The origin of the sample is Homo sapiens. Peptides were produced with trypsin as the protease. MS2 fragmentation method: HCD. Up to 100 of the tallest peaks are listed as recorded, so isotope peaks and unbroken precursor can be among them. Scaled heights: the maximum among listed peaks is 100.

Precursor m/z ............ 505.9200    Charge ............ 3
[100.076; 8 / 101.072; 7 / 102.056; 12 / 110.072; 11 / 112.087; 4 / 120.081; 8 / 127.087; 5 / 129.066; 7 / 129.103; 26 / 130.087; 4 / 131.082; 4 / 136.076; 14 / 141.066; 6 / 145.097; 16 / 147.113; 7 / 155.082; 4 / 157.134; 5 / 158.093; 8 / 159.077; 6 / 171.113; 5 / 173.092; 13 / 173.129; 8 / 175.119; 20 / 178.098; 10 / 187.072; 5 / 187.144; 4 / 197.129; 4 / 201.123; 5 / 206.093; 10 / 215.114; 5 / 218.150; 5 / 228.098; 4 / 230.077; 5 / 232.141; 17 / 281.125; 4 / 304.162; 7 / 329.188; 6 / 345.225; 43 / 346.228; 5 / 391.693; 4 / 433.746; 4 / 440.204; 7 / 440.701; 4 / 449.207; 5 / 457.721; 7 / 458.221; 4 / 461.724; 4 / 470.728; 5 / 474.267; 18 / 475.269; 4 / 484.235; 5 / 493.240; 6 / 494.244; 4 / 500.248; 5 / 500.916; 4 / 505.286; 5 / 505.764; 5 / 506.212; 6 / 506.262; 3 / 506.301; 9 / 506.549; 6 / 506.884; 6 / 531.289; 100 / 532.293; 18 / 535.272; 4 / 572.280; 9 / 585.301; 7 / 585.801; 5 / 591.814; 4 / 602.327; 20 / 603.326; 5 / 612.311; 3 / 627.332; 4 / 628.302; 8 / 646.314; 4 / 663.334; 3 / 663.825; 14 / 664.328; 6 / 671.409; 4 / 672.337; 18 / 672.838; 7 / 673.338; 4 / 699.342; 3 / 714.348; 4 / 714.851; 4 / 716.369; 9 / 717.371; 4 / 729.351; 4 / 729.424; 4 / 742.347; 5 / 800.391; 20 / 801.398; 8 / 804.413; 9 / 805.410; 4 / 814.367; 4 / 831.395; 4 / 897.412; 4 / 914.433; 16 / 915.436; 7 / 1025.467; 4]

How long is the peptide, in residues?
14 amino acid residues.

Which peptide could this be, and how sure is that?
ATQRDLDNAGELGR
Est. probability: 99%

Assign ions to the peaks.
y5 = 531.289, y3 = 345.225, y6 = 602.327, y1 = 175.119, b7 = 800.391, y4 = 474.267, y12^2+ = 672.337, y5 13C = 532.293, y2 = 232.141, a2 = 145.097, b8 = 914.433, y12-NH3^2+ = 663.825, b2 = 173.092, imm(E) = 102.056, b5 = 572.280, y7 = 716.369, b7 13C = 801.398, y1-NH3 = 158.093, b8^2+ = 457.721, imm(Q) = 101.072, y12^2+ 13C = 672.838, internal-AG = 129.066, b8 13C = 915.436, y6-NH3 = 585.301, internal-GE-CO = 159.077, b9^2+ = 493.240, y12-NH3^2+ 13C = 664.328, b9-H2O^2+ = 484.235, internal-GE = 187.072, b8-NH3^2+ = 449.207, internal-DN = 230.077, y2-NH3 = 215.114, prec-NH3^3+ = 500.248, internal-LG = 171.113, y6 13C = 603.326, y3 13C = 346.228, b8-NH3 = 897.412, b2-H2O = 155.082, imm(R-NH3) = 112.087, b10-NH3 = 1025.467, y13-NH3^2+ = 714.348, b8^2+ 13C = 458.221, b7-H2O^2+ = 391.693, y4 13C = 475.269, y12^2+ 13C2 = 673.338, y8 = 831.395, y8-NH3 = 814.367, y7 13C = 717.371, y13-NH3^2+ 13C = 714.851, y12-H2O^2+ = 663.334, y7-NH3 = 699.342